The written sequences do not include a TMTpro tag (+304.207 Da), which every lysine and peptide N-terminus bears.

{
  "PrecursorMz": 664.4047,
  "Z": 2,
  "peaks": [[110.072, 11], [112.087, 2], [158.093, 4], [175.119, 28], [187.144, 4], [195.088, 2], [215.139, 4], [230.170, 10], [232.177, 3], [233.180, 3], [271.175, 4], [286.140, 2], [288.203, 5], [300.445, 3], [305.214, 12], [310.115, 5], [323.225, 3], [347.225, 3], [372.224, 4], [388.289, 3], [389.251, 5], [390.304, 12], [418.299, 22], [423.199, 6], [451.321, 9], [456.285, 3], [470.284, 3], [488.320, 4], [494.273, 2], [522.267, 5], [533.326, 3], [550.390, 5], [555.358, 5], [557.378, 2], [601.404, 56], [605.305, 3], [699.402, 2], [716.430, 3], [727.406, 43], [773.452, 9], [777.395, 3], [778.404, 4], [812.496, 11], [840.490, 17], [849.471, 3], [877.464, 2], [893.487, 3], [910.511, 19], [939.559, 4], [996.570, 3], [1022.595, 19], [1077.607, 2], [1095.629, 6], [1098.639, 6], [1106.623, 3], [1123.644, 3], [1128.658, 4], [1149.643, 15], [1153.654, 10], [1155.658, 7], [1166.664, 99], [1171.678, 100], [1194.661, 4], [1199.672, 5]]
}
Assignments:
  175.119 y1
  288.203 y2
  389.251 y3
  488.320 y4
  601.404 y5
  716.430 y6
  773.452 y7
  910.511 y8
  418.299 b1
  555.358 b2
  727.406 b4
  840.490 b5
  939.559 b6
  470.284 b6²⁺
  158.093 y1-NH3
  271.175 y2-NH3
  372.224 y3-NH3
  699.402 y6-NH3
  893.487 y8-NH3
  1022.595 b7-H2O
  390.304 a1
  812.496 a5
  187.144 int. TI-CO
  195.088 int. HG
  215.139 int. TI
  286.140 int. GDL
  310.115 int. HGD
  423.199 int. HGDL
  110.072 H immonium
  112.087 R-NH3 immonium
  305.214 whole tag
Sequence: LHGDLVTIR, probability 99%
Modified residues: only the fixed ones
Elemental formula: C53[13C]7H103N15[15N]2O16
Calculated monoisotopic mass: 1326.7944 Da
Bond coverage: 8 of 8
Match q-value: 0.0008
Species: Homo sapiens
Measured neutral mass: 1326.795 Da
Order not shown by the fragments: none

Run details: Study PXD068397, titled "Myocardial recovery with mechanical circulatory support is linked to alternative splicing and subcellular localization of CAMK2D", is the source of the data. Sample: Homo sapiens. Proteins were proteolysed with trypsin. Spectra were acquired on Q Exactive HF-X. Multiply charged fragments may be listed at their singly charged m/z, since the data were charge-deconvoluted.